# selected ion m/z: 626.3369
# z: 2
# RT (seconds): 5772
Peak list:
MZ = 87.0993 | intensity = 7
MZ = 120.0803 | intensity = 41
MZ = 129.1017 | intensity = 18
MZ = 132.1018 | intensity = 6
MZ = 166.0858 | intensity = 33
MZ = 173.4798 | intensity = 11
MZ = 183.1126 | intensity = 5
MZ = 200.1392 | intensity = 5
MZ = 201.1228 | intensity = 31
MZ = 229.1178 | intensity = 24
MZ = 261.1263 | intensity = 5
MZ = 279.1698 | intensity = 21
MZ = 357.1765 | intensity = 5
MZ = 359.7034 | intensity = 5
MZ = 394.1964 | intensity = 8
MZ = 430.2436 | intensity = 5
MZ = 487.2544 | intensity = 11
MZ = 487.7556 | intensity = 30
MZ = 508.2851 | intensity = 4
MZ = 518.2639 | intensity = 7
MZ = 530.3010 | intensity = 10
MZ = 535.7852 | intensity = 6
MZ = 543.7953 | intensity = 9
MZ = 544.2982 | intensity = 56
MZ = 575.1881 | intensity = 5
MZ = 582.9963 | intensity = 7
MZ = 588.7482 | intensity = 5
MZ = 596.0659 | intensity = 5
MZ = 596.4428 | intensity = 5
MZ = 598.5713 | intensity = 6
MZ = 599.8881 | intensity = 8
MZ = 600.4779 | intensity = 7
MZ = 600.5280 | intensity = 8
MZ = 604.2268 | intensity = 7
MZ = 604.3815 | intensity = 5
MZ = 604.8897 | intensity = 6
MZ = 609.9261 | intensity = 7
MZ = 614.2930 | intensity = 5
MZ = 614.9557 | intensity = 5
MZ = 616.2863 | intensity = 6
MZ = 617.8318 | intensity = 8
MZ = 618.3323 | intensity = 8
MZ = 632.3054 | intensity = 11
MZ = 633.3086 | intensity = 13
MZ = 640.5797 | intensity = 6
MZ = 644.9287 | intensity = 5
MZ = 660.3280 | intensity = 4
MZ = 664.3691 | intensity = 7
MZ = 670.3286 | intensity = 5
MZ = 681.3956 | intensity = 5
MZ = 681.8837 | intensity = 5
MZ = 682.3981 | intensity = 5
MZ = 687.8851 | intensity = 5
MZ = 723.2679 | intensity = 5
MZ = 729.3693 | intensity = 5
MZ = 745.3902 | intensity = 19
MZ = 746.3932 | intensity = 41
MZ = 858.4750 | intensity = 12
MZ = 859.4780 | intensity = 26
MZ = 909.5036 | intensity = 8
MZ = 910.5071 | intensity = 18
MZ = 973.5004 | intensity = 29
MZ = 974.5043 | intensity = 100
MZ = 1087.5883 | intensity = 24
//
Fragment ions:
  166.0858 y1 +F
  279.1698 y2 +L
  394.1964 y3 +D
  518.2639 b4
  632.3054 b5 +N
  745.3902 b6 +I
  858.4750 b7 +I
  973.5004 b8 +D
  487.2544 b8++
  543.7953 b9++ +L
  614.2930 b5-H2O
  681.3956 b6-CH4SO
  909.5036 b8-CH4SO
  357.1765 internal LEN
  120.0803 imm F
Proposed peptides:
1. KM[+15.9949]LENIIDLF, probability 99%
Modifications: oxidation on M2
Chemical formula: C57H94N12O17S
Calculated monoisotopic mass: 1250.6581 Da
Mass error: +0.9 ppm
Backbone bonds with an ion: 6 of 9
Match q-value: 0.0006
Protein's organism: Homo sapiens
Order taken from the database: K1-E4

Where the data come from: The sample was obtained from Homo sapiens. Experimental condition: run type: fraction series; strain: SK-N-MC expressing HLA-A*02:01; material: cells; health: Ewing sarcoma; treatment: interferon gamma; dose: 100 IU/mL; time: 24 h; extract: HLA class I peptides (bb7.2 immunoprecipitation); fraction: 1. Digestion enzyme: none used. Instrument used: Orbitrap Fusion. Fragmentation used: HCD.